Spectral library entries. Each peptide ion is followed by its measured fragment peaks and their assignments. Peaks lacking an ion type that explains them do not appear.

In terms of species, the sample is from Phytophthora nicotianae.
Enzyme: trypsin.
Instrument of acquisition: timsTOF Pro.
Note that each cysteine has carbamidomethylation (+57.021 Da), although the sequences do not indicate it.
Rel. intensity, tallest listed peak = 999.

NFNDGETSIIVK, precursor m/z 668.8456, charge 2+
* 1075.562 / 999 y10
* 846.497 / 931 y8
* 961.529 / 749 y9
* 1058.550 / 432 y10-NH3
* 659.827 / 292 precursor-H2O++
* 660.434 / 281 y6
* 1222.632 / 280 y11
* 234.128 / 274 a2
* 474.164 / 109 b4-NH3
* 262.125 / 96 b2
* 677.260 / 96 b6
* 559.381 / 85 y5
* 1172.537 / 83 b11-H2O
* 789.478 / 75 y7
Certainty: 0.99